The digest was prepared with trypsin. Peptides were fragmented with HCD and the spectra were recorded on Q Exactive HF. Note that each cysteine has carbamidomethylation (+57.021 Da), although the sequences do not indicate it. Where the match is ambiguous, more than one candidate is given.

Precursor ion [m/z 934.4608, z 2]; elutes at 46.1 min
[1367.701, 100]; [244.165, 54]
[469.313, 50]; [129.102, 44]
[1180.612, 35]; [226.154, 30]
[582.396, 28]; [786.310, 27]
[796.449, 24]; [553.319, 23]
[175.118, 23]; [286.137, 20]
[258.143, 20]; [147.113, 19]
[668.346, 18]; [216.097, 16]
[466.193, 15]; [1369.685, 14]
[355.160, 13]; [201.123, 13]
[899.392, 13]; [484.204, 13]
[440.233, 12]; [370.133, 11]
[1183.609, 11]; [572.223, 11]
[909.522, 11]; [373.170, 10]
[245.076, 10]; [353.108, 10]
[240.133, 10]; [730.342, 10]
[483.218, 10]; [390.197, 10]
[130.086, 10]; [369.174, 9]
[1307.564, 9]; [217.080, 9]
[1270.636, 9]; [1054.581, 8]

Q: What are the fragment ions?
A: 129.102 y1-18; 130.086 y1-17; 147.113 y1; 201.123 internal LS; 216.097 internal SQ; 217.080 internal SE; 226.154 y2-18; 244.165 y2; 258.143 a3; 286.137 b3; 355.160 b4-18; 373.170 b4; 469.313 y4; 483.218 b5-18; 484.204 b5-17; 582.396 y5; 1054.581 y9; 1183.609 y10; 1270.636 y11; 1367.701 y12

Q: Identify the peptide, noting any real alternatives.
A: {"N(+0.98)GLSQPSEEEVDIPKPK": "very likely"}